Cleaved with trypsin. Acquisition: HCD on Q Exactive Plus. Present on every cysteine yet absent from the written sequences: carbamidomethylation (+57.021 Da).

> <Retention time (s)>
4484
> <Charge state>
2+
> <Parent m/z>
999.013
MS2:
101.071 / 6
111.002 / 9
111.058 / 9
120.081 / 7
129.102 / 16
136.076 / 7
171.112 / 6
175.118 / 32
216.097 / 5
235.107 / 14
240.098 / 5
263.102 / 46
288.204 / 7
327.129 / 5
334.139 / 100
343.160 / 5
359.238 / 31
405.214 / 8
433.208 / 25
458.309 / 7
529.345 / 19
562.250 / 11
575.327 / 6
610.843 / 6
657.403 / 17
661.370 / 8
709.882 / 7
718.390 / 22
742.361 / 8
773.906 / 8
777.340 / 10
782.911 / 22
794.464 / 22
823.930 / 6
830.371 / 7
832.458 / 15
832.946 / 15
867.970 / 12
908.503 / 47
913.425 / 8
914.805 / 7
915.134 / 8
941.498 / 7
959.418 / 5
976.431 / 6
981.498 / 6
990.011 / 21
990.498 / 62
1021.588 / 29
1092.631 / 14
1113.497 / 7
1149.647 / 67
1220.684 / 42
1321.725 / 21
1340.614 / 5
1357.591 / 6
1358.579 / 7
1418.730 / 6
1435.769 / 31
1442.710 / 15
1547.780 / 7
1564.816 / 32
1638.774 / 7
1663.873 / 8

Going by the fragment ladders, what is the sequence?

The precursor ion (m/z 999.013, charge 2+) has a neutral mass of 1996.011 Da.

y series, reading in from the C-terminus, initial value water plus a proton (19.018):
y1 175.118: +156.100 = R
y2 288.204: +113.086 = L/I
y3 359.238: +71.034 = A
y4 458.309: +99.071 = V
y5 529.345: +71.036 = A
y6 657.403: +128.058 = Q
y7 794.464: +137.061 = H
y8 908.503: +114.039 = N
y9 1021.588: +113.085 = L/I
y10 1092.631: +71.043 = A
y11 1149.647: +57.016 = G
y12 1220.684: +71.037 = A
y13 1321.725: +101.041 = T
y14 1435.769: +114.044 = N
y15 1564.816: +129.047 = E
y16 1663.873: +99.057 = V
What remains between the final y ion and the whole peptide (MH+)? 333.15 = a gap, perhaps F + W

b series, reading in from the N-terminus, initial value a proton (1.007):
b2 263.102: +262.095 = a gap, perhaps D + F, or M + M
b3 334.139: +71.037 = A
b4 433.208: +99.069 = V
b5 562.250: +129.042 = E
b7 777.340: +215.090 = a gap, perhaps N + T, or Q + S
b? 976.431: +199.091 = a gap, perhaps A + Q
b? 1340.614: +364.183 = a gap (residues unknown)
b? 1638.774: +298.160 = a gap (residues unknown)
Remaining mass between the last b ion and MH+ - H2O: 340.23 = a gap (residues unknown)

Combined: [262.095 Da]AVENTAGALNHQAVALR. These steps give only the mass of each gap. Each L may be isoleucine.

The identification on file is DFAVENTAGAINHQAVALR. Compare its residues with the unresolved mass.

262.095: DF, 262.095 by calculation
The whole peptide comes to 1996.013 Da, against 1996.011 measured.

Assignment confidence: 0.99
Assigned peaks: y(1) (175.118) | y(2) (288.204) | y(3) (359.238) | y(4) (458.309) | y(5) (529.345) | y(6) (657.403) | y(7) (794.464) | y(8) (908.503) | y(9) (1021.588) | y(10) (1092.631) | y(11) (1149.647) | y(11)(2+) (575.327) | y(12) (1220.684) | y(12)(2+) (610.843) | y(13) (1321.725) | y(13)(2+) (661.370) | y(14) (1435.769) | y(14)(2+) (718.390) | y(15) (1564.816) | y(15)(2+) (782.911) | y(16) (1663.873) | y(17)(2+) (867.970) | y(18)(2+) (941.498) | b(2) (263.102) | b(3) (334.139) | b(4) (433.208) | b(5) (562.250) | b(7) (777.340) | b(10) (976.431) | b(13) (1340.614) | b(16) (1638.774) | y(14)-NH3(2+) (709.882) | y(15)-NH3 (1547.780) | y(15)-H2O(2+) (773.906) | y(16)-NH3(2+) (823.930) | b(8)-H2O (830.371) | b(10)-NH3 (959.418) | a(2) (235.107) | a(4) (405.214) | p-H2O(2+) (990.011) | p-NH3(2+) (990.498) | internal-AV (171.112) | internal-NT (216.097) | internal-VEN (343.160) | imm(Q) (101.071) | imm(F) (120.081)